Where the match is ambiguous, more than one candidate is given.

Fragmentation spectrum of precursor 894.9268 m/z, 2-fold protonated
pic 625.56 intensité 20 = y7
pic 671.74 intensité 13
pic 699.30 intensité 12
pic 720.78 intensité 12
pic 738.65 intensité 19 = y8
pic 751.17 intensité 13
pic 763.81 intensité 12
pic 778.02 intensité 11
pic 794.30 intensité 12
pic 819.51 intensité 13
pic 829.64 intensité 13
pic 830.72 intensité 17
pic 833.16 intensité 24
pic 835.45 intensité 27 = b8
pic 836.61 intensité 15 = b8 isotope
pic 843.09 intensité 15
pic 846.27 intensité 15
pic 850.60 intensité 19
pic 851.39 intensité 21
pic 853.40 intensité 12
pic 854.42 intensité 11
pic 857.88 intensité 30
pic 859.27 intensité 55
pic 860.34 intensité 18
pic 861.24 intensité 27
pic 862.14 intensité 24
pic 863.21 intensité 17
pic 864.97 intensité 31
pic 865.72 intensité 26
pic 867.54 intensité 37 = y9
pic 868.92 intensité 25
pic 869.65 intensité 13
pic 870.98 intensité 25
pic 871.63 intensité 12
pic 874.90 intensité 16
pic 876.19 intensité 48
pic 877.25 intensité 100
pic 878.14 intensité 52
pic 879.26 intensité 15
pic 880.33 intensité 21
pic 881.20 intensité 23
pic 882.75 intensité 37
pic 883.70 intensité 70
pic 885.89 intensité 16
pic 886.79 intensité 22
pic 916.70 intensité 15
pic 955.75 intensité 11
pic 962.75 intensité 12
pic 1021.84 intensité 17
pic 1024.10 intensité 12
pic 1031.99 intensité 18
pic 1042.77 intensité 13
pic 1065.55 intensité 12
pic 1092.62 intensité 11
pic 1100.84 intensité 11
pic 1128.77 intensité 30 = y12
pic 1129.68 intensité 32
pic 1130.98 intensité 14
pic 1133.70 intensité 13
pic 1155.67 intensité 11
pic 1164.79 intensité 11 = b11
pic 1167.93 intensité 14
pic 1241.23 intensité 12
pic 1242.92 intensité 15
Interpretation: ATNNFISSSEIGSGGYGK
ID confidence: 0.90
PTMs: none
Molecular formula: C76H117N21O29
Theoretical neutral mass: 1787.8326 Da
Mass error: +3.6 ppm
Intensity explained: 12%
From protein: non-specific serine/threonine protein kinase (SELMODRAFT_78967, D8QVE9)
Species: Selaginella moellendorffii

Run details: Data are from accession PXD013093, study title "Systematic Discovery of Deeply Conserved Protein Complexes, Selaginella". The biological material was derived from Selaginella moellendorffii. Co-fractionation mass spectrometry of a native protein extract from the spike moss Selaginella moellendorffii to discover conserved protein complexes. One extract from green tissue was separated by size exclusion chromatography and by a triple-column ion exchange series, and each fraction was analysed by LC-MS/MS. Experimental condition: run type: fraction series; material: green tissue; extract: native protein extract, size exclusion chromatography; fraction: SEC fraction 06. The peptides come from proteins digested with trypsin. The instrument used was Orbitrap Fusion Lumos. Expect fragment mass errors of up to 0.5 m/z.